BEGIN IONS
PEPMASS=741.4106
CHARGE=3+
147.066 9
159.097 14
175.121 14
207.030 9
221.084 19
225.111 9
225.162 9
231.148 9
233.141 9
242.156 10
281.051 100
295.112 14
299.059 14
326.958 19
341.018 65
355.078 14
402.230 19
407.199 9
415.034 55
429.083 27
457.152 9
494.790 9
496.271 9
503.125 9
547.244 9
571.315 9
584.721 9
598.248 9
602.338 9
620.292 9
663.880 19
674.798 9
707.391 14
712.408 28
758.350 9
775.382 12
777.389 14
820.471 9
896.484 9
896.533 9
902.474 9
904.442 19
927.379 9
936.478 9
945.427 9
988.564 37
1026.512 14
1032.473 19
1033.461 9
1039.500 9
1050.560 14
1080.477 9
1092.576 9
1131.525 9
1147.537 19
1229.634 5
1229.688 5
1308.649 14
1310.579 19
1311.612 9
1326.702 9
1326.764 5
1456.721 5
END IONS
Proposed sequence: LRPTPFPSPGPSPALAFWKR
Probability correct: 90%
Modifications: none
Theoretical neutral mass: 2221.2160 Da
Mass error: -2.7 ppm
Explained intensity: 20%
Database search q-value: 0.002
Stretches of unproven order: L1-F6, P7-S8, P11-S12, P13-A14, A16-K19
Annotated peaks: 175.121 is y(1); 707.391 is y(5); 820.471 is y(6); 988.564 is y(8); 494.790 is y(8)²⁺; 1229.688 is y(11); 1326.702 is y(12); 663.880 is y(12)²⁺; 712.408 is b(6); 896.484 is b(8); 1050.560 is b(10); 402.230 is y(6)-NH3²⁺

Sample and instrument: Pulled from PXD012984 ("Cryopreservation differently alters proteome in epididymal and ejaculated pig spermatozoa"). Species sampled: Sus scrofa domesticus. Sample conditions: material: spermatozoa. Enzyme: trypsin. Spectra from TripleTOF 5600.